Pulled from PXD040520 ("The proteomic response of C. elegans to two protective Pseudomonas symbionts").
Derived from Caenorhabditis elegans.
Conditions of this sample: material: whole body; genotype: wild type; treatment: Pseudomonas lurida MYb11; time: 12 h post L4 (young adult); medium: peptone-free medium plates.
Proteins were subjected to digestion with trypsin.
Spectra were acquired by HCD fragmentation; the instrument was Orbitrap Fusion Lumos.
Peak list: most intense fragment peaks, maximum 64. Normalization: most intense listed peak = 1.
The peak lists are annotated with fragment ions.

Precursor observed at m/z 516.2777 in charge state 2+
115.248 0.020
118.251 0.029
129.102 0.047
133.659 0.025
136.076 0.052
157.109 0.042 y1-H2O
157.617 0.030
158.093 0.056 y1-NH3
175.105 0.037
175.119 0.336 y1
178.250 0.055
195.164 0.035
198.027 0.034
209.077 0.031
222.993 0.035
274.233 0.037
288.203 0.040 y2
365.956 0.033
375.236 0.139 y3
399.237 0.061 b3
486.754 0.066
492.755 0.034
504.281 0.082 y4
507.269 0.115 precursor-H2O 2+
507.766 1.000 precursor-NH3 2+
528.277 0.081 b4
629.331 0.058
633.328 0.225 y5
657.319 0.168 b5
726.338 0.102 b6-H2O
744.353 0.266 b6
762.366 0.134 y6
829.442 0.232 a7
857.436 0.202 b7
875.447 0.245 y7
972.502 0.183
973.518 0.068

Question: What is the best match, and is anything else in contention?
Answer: RLEEESLR, 0.99

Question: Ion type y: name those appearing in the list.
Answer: y1, y2, y3, y4, y5, y6 and y7.